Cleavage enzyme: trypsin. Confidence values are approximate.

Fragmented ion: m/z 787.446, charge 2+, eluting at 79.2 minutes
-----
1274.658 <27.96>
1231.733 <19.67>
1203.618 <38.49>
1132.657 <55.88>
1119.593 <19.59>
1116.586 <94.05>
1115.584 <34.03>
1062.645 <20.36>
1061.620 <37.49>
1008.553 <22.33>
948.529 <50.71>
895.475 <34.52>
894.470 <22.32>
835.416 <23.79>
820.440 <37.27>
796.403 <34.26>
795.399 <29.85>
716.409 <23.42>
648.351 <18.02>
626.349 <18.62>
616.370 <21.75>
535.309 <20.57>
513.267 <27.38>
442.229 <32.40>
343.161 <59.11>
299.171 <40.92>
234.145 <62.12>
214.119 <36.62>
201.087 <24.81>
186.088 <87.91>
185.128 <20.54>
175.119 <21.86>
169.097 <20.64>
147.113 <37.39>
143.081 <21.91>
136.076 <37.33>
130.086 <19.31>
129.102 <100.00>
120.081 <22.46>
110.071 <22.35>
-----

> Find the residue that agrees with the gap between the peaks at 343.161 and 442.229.
A difference of 99.068 is observed; it matches valine (V), residue mass 99.068.

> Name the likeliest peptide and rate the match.
AAAEVALKDAVSTISK (0.99)

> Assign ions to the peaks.
129.102 y1-H2O, 130.086 y1-NH3, 143.081 b2, 147.113 y1, 185.128 internal AL, 201.087 internal AE, 214.119 b3, 234.145 y2, 343.161 b4, 442.229 b5, 513.267 b6, 535.309 y5, 616.370 y12^2+, 626.349 b7, 716.409 y14^2+, 820.440 y8, 948.529 y9, 1061.620 y10, 1132.657 y11, 1231.733 y12

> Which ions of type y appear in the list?
y1, y2, y5, y8, y9, y10, y11, y12 and y14.

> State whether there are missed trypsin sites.
1, C-terminal to K8.